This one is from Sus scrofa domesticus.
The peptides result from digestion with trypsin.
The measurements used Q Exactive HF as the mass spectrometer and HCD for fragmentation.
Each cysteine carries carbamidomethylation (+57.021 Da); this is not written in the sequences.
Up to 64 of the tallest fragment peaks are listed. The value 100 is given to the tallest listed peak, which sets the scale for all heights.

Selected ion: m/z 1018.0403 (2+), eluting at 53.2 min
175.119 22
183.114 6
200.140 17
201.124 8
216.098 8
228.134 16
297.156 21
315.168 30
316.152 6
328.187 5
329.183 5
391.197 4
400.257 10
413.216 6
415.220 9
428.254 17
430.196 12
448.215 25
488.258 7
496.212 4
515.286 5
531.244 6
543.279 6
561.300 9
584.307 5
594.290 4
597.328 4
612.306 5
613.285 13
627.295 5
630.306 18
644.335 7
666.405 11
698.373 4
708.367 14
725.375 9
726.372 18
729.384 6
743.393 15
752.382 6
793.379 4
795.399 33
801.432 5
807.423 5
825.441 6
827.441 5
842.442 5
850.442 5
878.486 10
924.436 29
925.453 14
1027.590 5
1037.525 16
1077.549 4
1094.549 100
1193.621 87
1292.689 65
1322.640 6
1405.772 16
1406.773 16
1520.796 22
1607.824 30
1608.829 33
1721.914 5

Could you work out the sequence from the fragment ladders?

The precursor, m/z 1018.0403 with charge state 2+, has neutral mass 2034.066 Da.

y series, read from the C-terminus, starting from water plus a proton (19.018):
y1 175.119: +156.101 = R
y3 391.197: +216.078 = perhaps D + T, or E + S (order unknown)
y4 448.215: +57.018 = G
y5 561.300: +113.085 = L/I
y6 708.367: +147.067 = F
y7 795.399: +87.032 = S
y8 924.436: +129.037 = E
y9 1037.525: +113.089 = L/I
y10 1094.549: +57.024 = G
y11 1193.621: +99.072 = V
y12 1292.689: +99.068 = V
y13 1405.772: +113.083 = L/I
y14 1520.796: +115.024 = D
y15 1607.824: +87.028 = S
From the last y ion to the intact peptide (MH+): 427.25 = a gap, not read here

From the N-terminus, the b series, with one proton (1.007) as its origin:
b2 201.124: +200.117 = perhaps L/I + S, or T + V (order unknown)
b3 315.168: +114.044 = N
b4 428.254: +113.086 = L/I
b5 515.286: +87.032 = S
b6 630.306: +115.020 = D
b7 743.393: +113.087 = L/I

Result: (200.117 Da)NLSDLVVGLESFLG(216.078 Da)R, incomplete where a mass is shown. Read L as L or I.

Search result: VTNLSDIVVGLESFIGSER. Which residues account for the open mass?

The gap of 200.117 is VT, calculated 200.116.
The gap of 216.078 is SE, calculated 216.075.
The peptide's calculated mass is 2034.063 Da.

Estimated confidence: very high, 99%
Fragment assignments: 1094.55 y10, 1193.62 y11, 1292.69 y12, 1608.83 y15+i, 795.40 y7, 1607.82 y15, 315.17 b3, 924.44 y8, 448.22 y4, 175.12 y1, 1520.80 y14, 297.16 b3-H2O, 630.31 b6, 726.37 b7-NH3, 428.25 b4, 200.14 internal NL-CO, 1406.77 y13+i, 1405.77 y13, 1037.53 y9, 228.13 internal NL, 743.39 b7, 708.37 y6, 613.29 b6-NH3, 430.20 internal NLSD, 400.26 a4, 561.30 y5, 415.22 internal SDIV, 725.38 b7-H2O, 216.10 internal TN, 201.12 b2, 825.44 b8-NH3, 183.11 b2-H2O, 316.15 internal LSD, 752.38 y14-NH3²⁺, 329.18 internal TNL, 612.31 b6-H2O, 515.29 b5, 328.19 internal DIV, 391.20 y3